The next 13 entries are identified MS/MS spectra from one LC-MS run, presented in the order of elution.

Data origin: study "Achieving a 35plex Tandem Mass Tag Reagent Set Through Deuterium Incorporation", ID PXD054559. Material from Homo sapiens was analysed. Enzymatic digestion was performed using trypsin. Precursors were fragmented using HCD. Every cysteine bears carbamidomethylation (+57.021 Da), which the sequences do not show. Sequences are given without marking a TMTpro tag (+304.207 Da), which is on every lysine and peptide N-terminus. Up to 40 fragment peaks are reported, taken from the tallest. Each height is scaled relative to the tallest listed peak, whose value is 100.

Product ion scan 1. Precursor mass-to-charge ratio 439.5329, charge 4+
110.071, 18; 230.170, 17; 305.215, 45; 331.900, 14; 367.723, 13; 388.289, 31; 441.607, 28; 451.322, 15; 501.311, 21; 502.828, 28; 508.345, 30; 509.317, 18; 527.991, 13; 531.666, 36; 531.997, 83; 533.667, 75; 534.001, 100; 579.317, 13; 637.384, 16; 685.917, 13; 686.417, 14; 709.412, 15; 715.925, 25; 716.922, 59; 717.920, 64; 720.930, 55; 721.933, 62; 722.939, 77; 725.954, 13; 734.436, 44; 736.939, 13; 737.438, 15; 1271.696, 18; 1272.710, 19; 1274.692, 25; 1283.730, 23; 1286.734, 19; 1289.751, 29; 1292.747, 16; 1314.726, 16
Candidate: RGAKPEGK
Assignment confidence: 90%
Elemental formula: C59[13C]21H138N16[15N]6O20; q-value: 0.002; Source protein: Condensin complex subunit 1 (NCAPD2, Q15021)
Ions assigned:
110.071, 18 (unknown); 230.170, 17 (unknown); 305.215, 45 (tag ion); 331.900, 14 (unknown); 367.723, 13 (y4^2+); 388.289, 31 (unknown); 441.607, 28 (unknown); 451.322, 15 (y1); 501.311, 21 (b2-NH3); 502.828, 28 (b4-NH3^2+); 508.345, 30 (y2); 509.317, 18 (unknown); 527.991, 13 (unknown); 531.666, 36 (unknown); 531.997, 83 (unknown); 533.667, 75 (unknown); 534.001, 100 (unknown); 579.317, 13 (unknown); 637.384, 16 (y3); 685.917, 13 (unknown); 686.417, 14 (unknown); 709.412, 15 (unknown); 715.925, 25 (unknown); 716.922, 59 (unknown); 717.920, 64 (unknown); 720.930, 55 (unknown); 721.933, 62 (unknown); 722.939, 77 (unknown); 725.954, 13 (unknown); 734.436, 44 (y4); 736.939, 13 (unknown); 737.438, 15 (unknown); 1271.696, 18 (unknown); 1272.710, 19 (unknown); 1274.692, 25 (unknown); 1283.730, 23 (unknown); 1286.734, 19 (unknown); 1289.751, 29 (unknown); 1292.747, 16 (unknown); 1314.726, 16 (unknown)

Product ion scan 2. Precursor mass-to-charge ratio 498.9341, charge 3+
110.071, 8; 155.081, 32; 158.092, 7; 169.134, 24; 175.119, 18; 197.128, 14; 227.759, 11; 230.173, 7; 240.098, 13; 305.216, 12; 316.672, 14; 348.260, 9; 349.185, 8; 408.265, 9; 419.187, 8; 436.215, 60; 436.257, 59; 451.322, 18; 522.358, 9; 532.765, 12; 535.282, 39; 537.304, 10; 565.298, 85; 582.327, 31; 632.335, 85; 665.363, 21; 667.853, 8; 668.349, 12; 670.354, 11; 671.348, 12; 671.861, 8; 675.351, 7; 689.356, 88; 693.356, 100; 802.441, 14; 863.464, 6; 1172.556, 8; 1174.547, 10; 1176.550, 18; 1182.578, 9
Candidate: MEQIGPVSSSR
Assignment confidence: 99%
Elemental formula: C56[13C]7H108N16[15N]2O21S; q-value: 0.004; Source protein: Isoform 3 of Elongator complex protein 4 (ELP4, Q96EB1-3)
Ions assigned:
110.071, 8 (unknown); 155.081, 32 (internal GP); 158.092, 7 (y1-NH3); 169.134, 24 (internal PV-CO); 175.119, 18 (y1); 197.128, 14 (internal PV); 227.759, 11 (unknown); 230.173, 7 (unknown); 240.098, 13 (unknown); 305.216, 12 (tag ion); 316.672, 14 (y6^2+); 348.260, 9 (unknown); 349.185, 8 (y3); 408.265, 9 (a1); 419.187, 8 (y4-NH3); 436.215, 60 (y4); 436.257, 59 (b1); 451.322, 18 (unknown); 522.358, 9 (unknown); 532.765, 12 (unknown); 535.282, 39 (y5); 537.304, 10 (a2); 565.298, 85 (b2); 582.327, 31 (unknown); 632.335, 85 (y6); 665.363, 21 (a3); 667.853, 8 (unknown); 668.349, 12 (unknown); 670.354, 11 (unknown); 671.348, 12 (y7-H2O); 671.861, 8 (unknown); 675.351, 7 (b3-H2O); 689.356, 88 (y7); 693.356, 100 (b3); 802.441, 14 (y8); 863.464, 6 (b5); 1172.556, 8 (unknown); 1174.547, 10 (unknown); 1176.550, 18 (unknown); 1182.578, 9 (unknown)

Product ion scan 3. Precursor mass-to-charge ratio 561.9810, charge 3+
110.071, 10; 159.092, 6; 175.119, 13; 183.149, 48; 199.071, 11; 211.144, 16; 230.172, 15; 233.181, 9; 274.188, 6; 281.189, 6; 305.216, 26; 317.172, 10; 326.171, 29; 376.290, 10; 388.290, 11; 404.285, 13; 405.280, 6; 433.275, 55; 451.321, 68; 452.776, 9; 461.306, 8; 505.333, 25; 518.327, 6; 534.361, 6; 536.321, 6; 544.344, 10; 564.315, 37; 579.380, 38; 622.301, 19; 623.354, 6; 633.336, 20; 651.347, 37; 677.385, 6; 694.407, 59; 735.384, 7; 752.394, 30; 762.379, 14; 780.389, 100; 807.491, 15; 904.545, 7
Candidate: QMSEPLDQK
Assignment confidence: 99%
Elemental formula: C60[13C]14H124N14[15N]4O23S; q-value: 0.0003; Source protein: Peroxisomal ATPase PEX1 (PEX1, O43933)
Ions assigned:
110.071, 10 (unknown); 159.092, 6 (unknown); 175.119, 13 (unknown); 183.149, 48 (internal PL-CO); 199.071, 11 (unknown); 211.144, 16 (internal PL); 230.172, 15 (unknown); 233.181, 9 (unknown); 274.188, 6 (unknown); 281.189, 6 (unknown); 305.216, 26 (tag ion); 317.172, 10 (unknown); 326.171, 29 (internal PLD); 376.290, 10 (unknown); 388.290, 11 (unknown); 404.285, 13 (unknown); 405.280, 6 (a1); 433.275, 55 (b1); 451.321, 68 (y1); 452.776, 9 (y5^2+); 461.306, 8 (unknown); 505.333, 25 (unknown); 518.327, 6 (unknown); 534.361, 6 (unknown); 536.321, 6 (a2); 544.344, 10 (unknown); 564.315, 37 (b2); 579.380, 38 (y2); 622.301, 19 (unknown); 623.354, 6 (a3); 633.336, 20 (b3-H2O); 651.347, 37 (b3); 677.385, 6 (y3-NH3); 694.407, 59 (y3); 735.384, 7 (unknown); 752.394, 30 (a4); 762.379, 14 (b4-H2O); 780.389, 100 (b4); 807.491, 15 (y4); 904.545, 7 (y5)

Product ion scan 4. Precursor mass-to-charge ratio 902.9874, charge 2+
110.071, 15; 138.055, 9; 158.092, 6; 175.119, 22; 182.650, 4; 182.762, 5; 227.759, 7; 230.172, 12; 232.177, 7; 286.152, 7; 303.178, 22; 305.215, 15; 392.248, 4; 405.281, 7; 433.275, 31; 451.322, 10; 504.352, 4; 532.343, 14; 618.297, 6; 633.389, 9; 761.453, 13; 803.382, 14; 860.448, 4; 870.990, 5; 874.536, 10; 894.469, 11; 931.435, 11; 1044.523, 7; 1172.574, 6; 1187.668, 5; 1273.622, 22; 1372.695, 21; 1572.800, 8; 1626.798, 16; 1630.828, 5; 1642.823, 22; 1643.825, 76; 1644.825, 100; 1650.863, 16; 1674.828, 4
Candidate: QVTQLQGQWEQR
Assignment confidence: 99%
Elemental formula: C72[13C]7H126N22[15N]2O24; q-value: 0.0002; Source protein: Serine/threonine-protein kinase MRCK gamma (CDC42BPG, Q6DT37)
Ions assigned:
110.071, 15 (unknown); 138.055, 9 (unknown); 158.092, 6 (y1-NH3); 175.119, 22 (y1); 182.650, 4 (unknown); 182.762, 5 (unknown); 227.759, 7 (unknown); 230.172, 12 (unknown); 232.177, 7 (unknown); 286.152, 7 (y2-NH3); 303.178, 22 (y2); 305.215, 15 (tag ion); 392.248, 4 (unknown); 405.281, 7 (a1); 433.275, 31 (b1); 451.322, 10 (unknown); 504.352, 4 (a2); 532.343, 14 (b2); 618.297, 6 (y4); 633.389, 9 (b3); 761.453, 13 (b4); 803.382, 14 (y6); 860.448, 4 (unknown); 870.990, 5 (unknown); 874.536, 10 (b5); 894.469, 11 (p-NH3^2+); 931.435, 11 (y7); 1044.523, 7 (y8); 1172.574, 6 (y9); 1187.668, 5 (b8); 1273.622, 22 (y10); 1372.695, 21 (y11); 1572.800, 8 (unknown); 1626.798, 16 (unknown); 1630.828, 5 (b11); 1642.823, 22 (unknown); 1643.825, 76 (unknown); 1644.825, 100 (unknown); 1650.863, 16 (unknown); 1674.828, 4 (unknown)

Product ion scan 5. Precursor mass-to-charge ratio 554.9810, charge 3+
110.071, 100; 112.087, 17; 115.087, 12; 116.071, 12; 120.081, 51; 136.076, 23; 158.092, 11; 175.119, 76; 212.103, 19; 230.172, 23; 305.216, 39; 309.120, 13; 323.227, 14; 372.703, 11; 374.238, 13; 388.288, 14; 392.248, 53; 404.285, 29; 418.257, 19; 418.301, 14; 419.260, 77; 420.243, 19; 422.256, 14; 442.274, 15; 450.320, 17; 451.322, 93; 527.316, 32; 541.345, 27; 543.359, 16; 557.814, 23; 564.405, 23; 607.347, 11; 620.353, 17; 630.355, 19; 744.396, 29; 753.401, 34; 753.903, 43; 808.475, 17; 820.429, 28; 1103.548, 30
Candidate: VRPADAEAVFQR
Assignment confidence: 99%
Elemental formula: C67[13C]7H120N20[15N]2O21; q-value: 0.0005; Source protein: Ras and EF-hand domain-containing protein (RASEF, Q8IZ41)
Ions assigned:
110.071, 100 (unknown); 112.087, 17 (immonium R-NH3); 115.087, 12 (unknown); 116.071, 12 (unknown); 120.081, 51 (immonium F); 136.076, 23 (unknown); 158.092, 11 (y1-NH3); 175.119, 76 (y1); 212.103, 19 (unknown); 230.172, 23 (unknown); 305.216, 39 (tag ion); 309.120, 13 (unknown); 323.227, 14 (unknown); 372.703, 11 (unknown); 374.238, 13 (unknown); 388.288, 14 (unknown); 392.248, 53 (unknown); 404.285, 29 (b1); 418.257, 19 (unknown); 418.301, 14 (unknown); 419.260, 77 (unknown); 420.243, 19 (unknown); 422.256, 14 (b5^2+); 442.274, 15 (unknown); 450.320, 17 (unknown); 451.322, 93 (unknown); 527.316, 32 (unknown); 541.345, 27 (unknown); 543.359, 16 (b2-NH3); 557.814, 23 (b8^2+); 564.405, 23 (unknown); 607.347, 11 (b9^2+); 620.353, 17 (y5); 630.355, 19 (unknown); 744.396, 29 (unknown); 753.401, 34 (unknown); 753.903, 43 (unknown); 808.475, 17 (unknown); 820.429, 28 (y7); 1103.548, 30 (y10)

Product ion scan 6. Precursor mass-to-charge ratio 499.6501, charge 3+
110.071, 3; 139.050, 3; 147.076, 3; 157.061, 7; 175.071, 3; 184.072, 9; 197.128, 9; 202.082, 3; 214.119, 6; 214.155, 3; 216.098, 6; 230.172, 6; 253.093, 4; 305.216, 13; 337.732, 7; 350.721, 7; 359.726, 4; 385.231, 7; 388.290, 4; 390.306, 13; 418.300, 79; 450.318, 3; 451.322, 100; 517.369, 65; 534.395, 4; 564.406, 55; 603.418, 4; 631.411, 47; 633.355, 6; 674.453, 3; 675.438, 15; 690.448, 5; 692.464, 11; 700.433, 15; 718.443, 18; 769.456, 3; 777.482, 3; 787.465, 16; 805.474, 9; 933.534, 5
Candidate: IVNSSQLK
Assignment confidence: 99%
Elemental formula: C54[13C]14H119N13[15N]4O19; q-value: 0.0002; Source protein: Protein-lysine N-methyltransferase SMYD4 (SMYD4, Q8IYR2)
Ions assigned:
110.071, 3 (unknown); 139.050, 3 (unknown); 147.076, 3 (internal SS-CO); 157.061, 7 (internal SS-H2O); 175.071, 3 (internal SS); 184.072, 9 (internal NS-H2O); 197.128, 9 (unknown); 202.082, 3 (internal NS); 214.119, 6 (internal VN); 214.155, 3 (unknown); 216.098, 6 (internal SQ); 230.172, 6 (unknown); 253.093, 4 (unknown); 305.216, 13 (tag ion); 337.732, 7 (unknown); 350.721, 7 (unknown); 359.726, 4 (unknown); 385.231, 7 (unknown); 388.290, 4 (unknown); 390.306, 13 (a1); 418.300, 79 (b1); 450.318, 3 (unknown); 451.322, 100 (y1); 517.369, 65 (b2); 534.395, 4 (unknown); 564.406, 55 (y2); 603.418, 4 (a3); 631.411, 47 (b3); 633.355, 6 (unknown); 674.453, 3 (y3-H2O); 675.438, 15 (y3-NH3); 690.448, 5 (a4); 692.464, 11 (y3); 700.433, 15 (b4-H2O); 718.443, 18 (b4); 769.456, 3 (unknown); 777.482, 3 (a5); 787.465, 16 (b5-H2O); 805.474, 9 (b5); 933.534, 5 (b6)

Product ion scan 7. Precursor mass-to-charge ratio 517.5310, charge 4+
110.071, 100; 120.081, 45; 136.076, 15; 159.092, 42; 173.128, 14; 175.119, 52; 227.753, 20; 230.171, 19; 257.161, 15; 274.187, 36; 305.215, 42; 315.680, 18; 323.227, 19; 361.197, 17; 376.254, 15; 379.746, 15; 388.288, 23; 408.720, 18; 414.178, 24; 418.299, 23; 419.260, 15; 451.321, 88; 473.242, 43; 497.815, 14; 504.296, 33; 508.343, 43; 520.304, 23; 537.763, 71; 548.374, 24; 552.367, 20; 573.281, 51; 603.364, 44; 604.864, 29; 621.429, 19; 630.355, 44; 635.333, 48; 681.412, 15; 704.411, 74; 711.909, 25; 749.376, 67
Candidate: TSHWEEAIQETK
Assignment confidence: 99%
Elemental formula: C79[13C]14H145N19[15N]4O29; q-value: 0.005; Source protein: N-acylneuraminate-9-phosphatase (NANP, Q8TBE9)
Ions assigned:
110.071, 100 (immonium H); 120.081, 45 (unknown); 136.076, 15 (unknown); 159.092, 42 (immonium W); 173.128, 14 (unknown); 175.119, 52 (unknown); 227.753, 20 (unknown); 230.171, 19 (unknown); 257.161, 15 (unknown); 274.187, 36 (unknown); 305.215, 42 (tag ion); 315.680, 18 (b3^2+); 323.227, 19 (unknown); 361.197, 17 (unknown); 376.254, 15 (unknown); 379.746, 15 (unknown); 388.288, 23 (unknown); 408.720, 18 (b4^2+); 414.178, 24 (unknown); 418.299, 23 (unknown); 419.260, 15 (unknown); 451.321, 88 (y1); 473.242, 43 (b5^2+); 497.815, 14 (unknown); 504.296, 33 (unknown); 508.343, 43 (unknown); 520.304, 23 (unknown); 537.763, 71 (b6^2+); 548.374, 24 (unknown); 552.367, 20 (y2); 573.281, 51 (b7^2+); 603.364, 44 (unknown); 604.864, 29 (unknown); 621.429, 19 (unknown); 630.355, 44 (b3); 635.333, 48 (unknown); 681.412, 15 (y3); 704.411, 74 (unknown); 711.909, 25 (unknown); 749.376, 67 (b10-H2O^2+)

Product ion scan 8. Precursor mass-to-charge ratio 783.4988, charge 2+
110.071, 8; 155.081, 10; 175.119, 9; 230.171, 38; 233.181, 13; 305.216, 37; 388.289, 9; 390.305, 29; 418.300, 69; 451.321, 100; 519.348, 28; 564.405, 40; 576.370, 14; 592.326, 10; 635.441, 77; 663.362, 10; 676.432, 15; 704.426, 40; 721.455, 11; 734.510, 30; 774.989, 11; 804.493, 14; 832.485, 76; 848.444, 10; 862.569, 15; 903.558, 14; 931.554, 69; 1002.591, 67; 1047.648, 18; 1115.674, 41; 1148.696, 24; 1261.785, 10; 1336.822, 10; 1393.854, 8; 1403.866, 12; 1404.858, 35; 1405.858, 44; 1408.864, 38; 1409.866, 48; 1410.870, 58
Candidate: LTGQQVAIK
Assignment confidence: 99%
Elemental formula: C58[13C]14H126N14[15N]4O19; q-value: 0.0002; Source protein: Mitogen-activated protein kinase 7 (MAPK7, Q13164)
Ions assigned:
110.071, 8 (unknown); 155.081, 10 (unknown); 175.119, 9 (unknown); 230.171, 38 (unknown); 233.181, 13 (unknown); 305.216, 37 (tag ion); 388.289, 9 (unknown); 390.305, 29 (a1); 418.300, 69 (b1); 451.321, 100 (y1); 519.348, 28 (b2); 564.405, 40 (y2); 576.370, 14 (b3); 592.326, 10 (unknown); 635.441, 77 (y3); 663.362, 10 (unknown); 676.432, 15 (a4); 704.426, 40 (b4); 721.455, 11 (unknown); 734.510, 30 (y4); 774.989, 11 (p-NH3^2+); 804.493, 14 (a5); 832.485, 76 (b5); 848.444, 10 (unknown); 862.569, 15 (y5); 903.558, 14 (a6); 931.554, 69 (b6); 1002.591, 67 (b7); 1047.648, 18 (y7); 1115.674, 41 (b8); 1148.696, 24 (y8); 1261.785, 10 (unknown); 1336.822, 10 (unknown); 1393.854, 8 (unknown); 1403.866, 12 (unknown); 1404.858, 35 (unknown); 1405.858, 44 (unknown); 1408.864, 38 (unknown); 1409.866, 48 (unknown); 1410.870, 58 (unknown)

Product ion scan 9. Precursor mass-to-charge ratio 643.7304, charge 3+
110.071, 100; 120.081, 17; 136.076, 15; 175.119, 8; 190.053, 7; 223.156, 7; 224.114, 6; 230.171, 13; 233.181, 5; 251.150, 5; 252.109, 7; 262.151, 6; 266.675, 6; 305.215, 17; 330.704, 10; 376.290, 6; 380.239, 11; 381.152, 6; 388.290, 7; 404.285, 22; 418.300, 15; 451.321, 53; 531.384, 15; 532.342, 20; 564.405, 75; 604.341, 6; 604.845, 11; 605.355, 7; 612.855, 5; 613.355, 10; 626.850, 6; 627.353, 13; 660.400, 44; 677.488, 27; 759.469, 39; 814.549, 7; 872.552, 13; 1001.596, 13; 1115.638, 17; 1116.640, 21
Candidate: VQQVIENHILK
Assignment confidence: 99%
Elemental formula: C75[13C]14H151N19[15N]4O23; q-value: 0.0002; Source protein: DNA-binding protein RFXANK (RFXANK, O14593)
Ions assigned:
110.071, 100 (immonium H); 120.081, 17 (unknown); 136.076, 15 (unknown); 175.119, 8 (unknown); 190.053, 7 (unknown); 223.156, 7 (internal HI-CO); 224.114, 6 (internal NH-CO); 230.171, 13 (unknown); 233.181, 5 (unknown); 251.150, 5 (internal HI); 252.109, 7 (internal NH); 262.151, 6 (unknown); 266.675, 6 (unknown); 305.215, 17 (tag ion); 330.704, 10 (unknown); 376.290, 6 (a1); 380.239, 11 (unknown); 381.152, 6 (internal ENH); 388.290, 7 (unknown); 404.285, 22 (b1); 418.300, 15 (unknown); 451.321, 53 (y1); 531.384, 15 (unknown); 532.342, 20 (b2); 564.405, 75 (y2); 604.341, 6 (unknown); 604.845, 11 (unknown); 605.355, 7 (unknown); 612.855, 5 (unknown); 613.355, 10 (unknown); 626.850, 6 (b8^2+); 627.353, 13 (unknown); 660.400, 44 (b3); 677.488, 27 (y3); 759.469, 39 (b4); 814.549, 7 (y4); 872.552, 13 (b5); 1001.596, 13 (b6); 1115.638, 17 (b7); 1116.640, 21 (b7 13C)

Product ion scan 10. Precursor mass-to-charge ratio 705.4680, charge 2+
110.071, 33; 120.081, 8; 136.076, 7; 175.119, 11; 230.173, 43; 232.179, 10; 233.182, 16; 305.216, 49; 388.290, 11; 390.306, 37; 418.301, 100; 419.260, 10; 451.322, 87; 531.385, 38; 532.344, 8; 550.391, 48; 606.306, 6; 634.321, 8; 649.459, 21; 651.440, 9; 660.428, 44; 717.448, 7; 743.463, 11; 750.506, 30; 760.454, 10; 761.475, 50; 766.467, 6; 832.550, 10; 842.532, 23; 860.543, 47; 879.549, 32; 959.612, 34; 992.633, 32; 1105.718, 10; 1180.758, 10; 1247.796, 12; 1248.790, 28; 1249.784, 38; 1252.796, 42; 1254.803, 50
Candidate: LIETVVK
Assignment confidence: 99%
Elemental formula: C53[13C]14H118N10[15N]4O17; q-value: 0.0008; Source protein: Exocyst complex component 6 (EXOC6, Q8TAG9)
Ions assigned:
110.071, 33 (unknown); 120.081, 8 (unknown); 136.076, 7 (unknown); 175.119, 11 (unknown); 230.173, 43 (unknown); 232.179, 10 (unknown); 233.182, 16 (unknown); 305.216, 49 (tag ion); 388.290, 11 (unknown); 390.306, 37 (a1); 418.301, 100 (b1); 419.260, 10 (unknown); 451.322, 87 (y1); 531.385, 38 (b2); 532.344, 8 (unknown); 550.391, 48 (y2); 606.306, 6 (unknown); 634.321, 8 (unknown); 649.459, 21 (y3); 651.440, 9 (unknown); 660.428, 44 (b3); 717.448, 7 (unknown); 743.463, 11 (b4-H2O); 750.506, 30 (y4); 760.454, 10 (unknown); 761.475, 50 (b4); 766.467, 6 (unknown); 832.550, 10 (a5); 842.532, 23 (b5-H2O); 860.543, 47 (b5); 879.549, 32 (y5); 959.612, 34 (b6); 992.633, 32 (y6); 1105.718, 10 (unknown); 1180.758, 10 (unknown); 1247.796, 12 (unknown); 1248.790, 28 (unknown); 1249.784, 38 (unknown); 1252.796, 42 (unknown); 1254.803, 50 (unknown)

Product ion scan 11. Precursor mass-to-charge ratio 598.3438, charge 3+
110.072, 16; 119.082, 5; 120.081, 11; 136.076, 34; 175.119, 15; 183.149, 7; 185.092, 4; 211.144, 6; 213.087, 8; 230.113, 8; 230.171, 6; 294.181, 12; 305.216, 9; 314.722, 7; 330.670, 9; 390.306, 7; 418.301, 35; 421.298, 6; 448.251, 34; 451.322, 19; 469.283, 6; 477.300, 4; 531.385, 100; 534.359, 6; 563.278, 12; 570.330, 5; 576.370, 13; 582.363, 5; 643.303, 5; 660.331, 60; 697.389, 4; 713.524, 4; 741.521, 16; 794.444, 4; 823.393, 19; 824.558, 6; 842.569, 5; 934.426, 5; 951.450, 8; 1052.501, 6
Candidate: LLPLTQYPDSSVR
Assignment confidence: 99%
Elemental formula: C75[13C]7H134N18[15N]2O24; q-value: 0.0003; Source protein: Protein HGH1 homolog (HGH1, Q9BTY7)
Ions assigned:
110.072, 16 (unknown); 119.082, 5 (unknown); 120.081, 11 (unknown); 136.076, 34 (immonium Y); 175.119, 15 (y1); 183.149, 7 (internal LP-CO); 185.092, 4 (internal PD-CO); 211.144, 6 (internal LP); 213.087, 8 (internal PD); 230.113, 8 (internal TQ); 230.171, 6 (unknown); 294.181, 12 (unknown); 305.216, 9 (tag ion); 314.722, 7 (unknown); 330.670, 9 (y6^2+); 390.306, 7 (a1); 418.301, 35 (b1); 421.298, 6 (unknown); 448.251, 34 (y4); 451.322, 19 (unknown); 469.283, 6 (unknown); 477.300, 4 (unknown); 531.385, 100 (b2); 534.359, 6 (unknown); 563.278, 12 (y5); 570.330, 5 (unknown); 576.370, 13 (unknown); 582.363, 5 (unknown); 643.303, 5 (y6-NH3); 660.331, 60 (y6); 697.389, 4 (unknown); 713.524, 4 (a4); 741.521, 16 (b4); 794.444, 4 (unknown); 823.393, 19 (y7); 824.558, 6 (b5-H2O); 842.569, 5 (b5); 934.426, 5 (y8-NH3); 951.450, 8 (y8); 1052.501, 6 (y9)

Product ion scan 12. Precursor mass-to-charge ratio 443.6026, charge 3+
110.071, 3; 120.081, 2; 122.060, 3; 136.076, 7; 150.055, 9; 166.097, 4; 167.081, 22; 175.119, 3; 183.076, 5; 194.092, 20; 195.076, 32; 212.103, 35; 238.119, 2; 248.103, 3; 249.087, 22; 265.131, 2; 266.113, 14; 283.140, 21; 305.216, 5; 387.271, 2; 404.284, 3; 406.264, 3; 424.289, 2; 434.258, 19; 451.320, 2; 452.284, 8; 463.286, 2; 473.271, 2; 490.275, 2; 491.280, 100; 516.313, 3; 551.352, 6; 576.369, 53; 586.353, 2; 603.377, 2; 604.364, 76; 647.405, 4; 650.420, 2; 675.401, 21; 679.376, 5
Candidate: FVVYEVLR
Assignment confidence: 90%
Elemental formula: C58[13C]7H102N12[15N]2O15; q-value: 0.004; Source protein: UDP-N-acetylhexosamine pyrophosphorylase (UAP1, Q16222)
Ions assigned:
110.071, 3 (unknown); 120.081, 2 (immonium F); 122.060, 3 (unknown); 136.076, 7 (immonium Y); 150.055, 9 (unknown); 166.097, 4 (unknown); 167.081, 22 (unknown); 175.119, 3 (y1); 183.076, 5 (unknown); 194.092, 20 (unknown); 195.076, 32 (unknown); 212.103, 35 (unknown); 238.119, 2 (unknown); 248.103, 3 (unknown); 249.087, 22 (unknown); 265.131, 2 (unknown); 266.113, 14 (unknown); 283.140, 21 (unknown); 305.216, 5 (tag ion); 387.271, 2 (y3); 404.284, 3 (unknown); 406.264, 3 (unknown); 424.289, 2 (a1); 434.258, 19 (unknown); 451.320, 2 (unknown); 452.284, 8 (b1); 463.286, 2 (unknown); 473.271, 2 (unknown); 490.275, 2 (unknown); 491.280, 100 (unknown); 516.313, 3 (y4); 551.352, 6 (b2); 576.369, 53 (unknown); 586.353, 2 (unknown); 603.377, 2 (unknown); 604.364, 76 (unknown); 647.405, 4 (unknown); 650.420, 2 (b3); 675.401, 21 (unknown); 679.376, 5 (y5)

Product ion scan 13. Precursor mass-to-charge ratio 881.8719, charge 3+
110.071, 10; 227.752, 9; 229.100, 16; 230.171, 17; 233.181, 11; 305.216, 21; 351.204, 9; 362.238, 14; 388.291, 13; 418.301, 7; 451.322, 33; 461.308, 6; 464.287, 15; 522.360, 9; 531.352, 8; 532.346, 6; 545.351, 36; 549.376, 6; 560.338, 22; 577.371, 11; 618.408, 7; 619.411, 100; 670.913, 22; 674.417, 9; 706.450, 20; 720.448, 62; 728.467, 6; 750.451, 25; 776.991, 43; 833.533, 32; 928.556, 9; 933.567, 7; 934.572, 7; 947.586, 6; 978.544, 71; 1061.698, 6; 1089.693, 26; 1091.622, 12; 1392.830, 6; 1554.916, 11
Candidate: GPTPKPPGVILPMMPAK
Assignment confidence: 99%
Elemental formula: C104[13C]21H210N22[15N]6O28S2; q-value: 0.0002; Source protein: SH3 and PX domain-containing protein 2B (SH3PXD2B, A1X283)
Ions assigned:
110.071, 10 (unknown); 227.752, 9 (unknown); 229.100, 16 (internal PM); 230.171, 17 (unknown); 233.181, 11 (unknown); 305.216, 21 (tag ion); 351.204, 9 (internal PPGV); 362.238, 14 (b1); 388.291, 13 (unknown); 418.301, 7 (unknown); 451.322, 33 (y1); 461.308, 6 (unknown); 464.287, 15 (internal PPGVI); 522.360, 9 (y2); 531.352, 8 (unknown); 532.346, 6 (a3); 545.351, 36 (b5^2+); 549.376, 6 (unknown); 560.338, 22 (b3); 577.371, 11 (internal PPGVIL); 618.408, 7 (unknown); 619.411, 100 (y3); 670.913, 22 (b8^2+); 674.417, 9 (unknown); 706.450, 20 (unknown); 720.448, 62 (b9^2+); 728.467, 6 (internal PTPK); 750.451, 25 (y4); 776.991, 43 (b10^2+); 833.533, 32 (b11^2+); 928.556, 9 (unknown); 933.567, 7 (unknown); 934.572, 7 (unknown); 947.586, 6 (b13^2+); 978.544, 71 (y6); 1061.698, 6 (a5); 1089.693, 26 (b5); 1091.622, 12 (y7); 1392.830, 6 (unknown); 1554.916, 11 (y12)